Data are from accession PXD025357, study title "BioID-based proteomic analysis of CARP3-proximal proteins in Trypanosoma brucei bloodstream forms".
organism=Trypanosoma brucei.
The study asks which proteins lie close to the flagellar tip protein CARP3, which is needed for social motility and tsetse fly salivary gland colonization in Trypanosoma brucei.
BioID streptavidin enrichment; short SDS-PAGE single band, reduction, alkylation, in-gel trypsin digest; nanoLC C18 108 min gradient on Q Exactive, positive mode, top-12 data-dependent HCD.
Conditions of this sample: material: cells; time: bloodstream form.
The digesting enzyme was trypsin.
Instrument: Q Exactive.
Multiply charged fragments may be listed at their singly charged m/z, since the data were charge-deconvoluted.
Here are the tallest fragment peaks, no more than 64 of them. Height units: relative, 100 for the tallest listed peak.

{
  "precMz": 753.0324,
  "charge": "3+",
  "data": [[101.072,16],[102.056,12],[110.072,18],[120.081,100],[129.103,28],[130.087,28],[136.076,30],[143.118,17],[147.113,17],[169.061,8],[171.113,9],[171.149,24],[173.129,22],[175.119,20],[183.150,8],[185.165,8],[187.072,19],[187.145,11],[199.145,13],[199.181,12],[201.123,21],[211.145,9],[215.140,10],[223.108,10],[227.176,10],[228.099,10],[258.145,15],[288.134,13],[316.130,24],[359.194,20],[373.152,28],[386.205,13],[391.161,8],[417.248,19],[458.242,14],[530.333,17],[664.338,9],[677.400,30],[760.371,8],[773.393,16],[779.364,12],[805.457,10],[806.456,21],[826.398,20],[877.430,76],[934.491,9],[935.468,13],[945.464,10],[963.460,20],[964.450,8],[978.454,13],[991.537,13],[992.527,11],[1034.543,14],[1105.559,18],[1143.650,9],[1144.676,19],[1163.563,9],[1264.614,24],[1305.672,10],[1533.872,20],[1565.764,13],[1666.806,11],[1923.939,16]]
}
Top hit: EGFGISTGLMTTVHS[+27.9949]YTATQK
Est. probability: 35%
Other contenders: EGFGISTGLMTTVHSYT[+27.9949]ATQK 30%; EGFGISTGLMTTVHSYTAT[+27.9949]QK 20%
Same sequence; the site is what is uncertain.
Observed mass: 2256.075 Da
Fragment annotation under the best match:
120.081 → imm(F)
877.430 → y16²⁺
136.076 → imm(Y)
129.103 → y1-H2O
373.152 → b4-H2O
130.087 → y1-NH3
316.130 → b3-H2O
1264.614 → y11
173.129 → internal-IS-CO
201.123 → internal-IS
963.460 → y8
359.194 → y3-NH3
826.398 → y7
187.072 → b2
110.072 → imm(H)
147.113 → y1
143.118 → internal-GI-CO
101.072 → imm(Q)
1923.939 → y18
258.145 → y2-NH3
1565.764 → y14
102.056 → a1
1666.806 → y15
1163.563 → y10
171.113 → internal-GI
169.061 → b2-H2O
391.161 → b4